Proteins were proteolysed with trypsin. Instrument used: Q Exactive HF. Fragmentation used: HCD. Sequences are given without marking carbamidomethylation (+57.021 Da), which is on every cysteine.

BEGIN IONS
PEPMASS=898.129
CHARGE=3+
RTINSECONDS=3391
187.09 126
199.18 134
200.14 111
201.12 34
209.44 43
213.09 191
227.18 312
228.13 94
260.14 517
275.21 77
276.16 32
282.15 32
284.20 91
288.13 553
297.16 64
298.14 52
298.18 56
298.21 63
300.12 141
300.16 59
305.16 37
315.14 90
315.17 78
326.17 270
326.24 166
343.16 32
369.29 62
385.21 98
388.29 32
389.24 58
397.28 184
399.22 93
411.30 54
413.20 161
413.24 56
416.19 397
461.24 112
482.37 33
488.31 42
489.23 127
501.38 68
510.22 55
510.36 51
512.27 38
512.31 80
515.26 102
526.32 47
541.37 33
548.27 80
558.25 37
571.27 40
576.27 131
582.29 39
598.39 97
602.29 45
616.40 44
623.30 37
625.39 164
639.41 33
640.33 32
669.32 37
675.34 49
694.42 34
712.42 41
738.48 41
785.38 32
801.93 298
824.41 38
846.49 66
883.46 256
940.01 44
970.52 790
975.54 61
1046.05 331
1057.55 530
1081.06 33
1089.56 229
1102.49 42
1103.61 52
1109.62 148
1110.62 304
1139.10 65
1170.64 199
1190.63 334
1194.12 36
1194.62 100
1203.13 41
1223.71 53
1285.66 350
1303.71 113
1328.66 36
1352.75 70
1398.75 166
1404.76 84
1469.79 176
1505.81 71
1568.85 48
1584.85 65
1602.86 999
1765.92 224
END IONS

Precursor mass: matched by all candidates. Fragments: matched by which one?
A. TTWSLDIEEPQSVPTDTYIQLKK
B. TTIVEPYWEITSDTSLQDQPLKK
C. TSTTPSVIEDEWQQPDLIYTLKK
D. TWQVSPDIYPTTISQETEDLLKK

Answer: D (TWQVSPDIYPTTISQETEDLLKK). Matched b and y ions per candidate: 3 for A, 2 for B, 2 for C and 23 for D.

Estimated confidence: near certain
Peak annotations:
mz,ion
199.18,internal-LL-CO
200.14,internal-QV-CO
201.12,internal-IS
213.09,internal-PD
227.18,internal-LL
228.13,internal-QV
260.14,a2
275.21,y2
282.15,internal-PTT-H2O
288.13,b2
297.16,internal-QVS-H2O
300.12,internal-SPD
300.16,internal-PTT
315.14,internal-WQ
315.17,internal-QVS
326.17,internal-PDI
388.29,y3
413.20,internal-SPDI
413.24,internal-PTTI
416.19,b3
489.23,internal-PDIY
501.38,y4
515.26,b4
598.39,y5-H2O
602.29,b5
616.40,y5
801.93,y14^2+
846.49,y7
883.46,y15^2+
940.01,y16^2+
975.54,y8
1046.05,y18^2+
1081.06,y19-NH3^2+
1089.56,y19^2+
1139.10,y20^2+
1190.63,y10
1194.12,y21-H2O^2+
1194.62,y21-NH3^2+
1203.13,y21^2+
1303.71,y11
1404.76,y12
1505.81,y13
1584.85,y14-H2O
1602.86,y14
1765.92,y15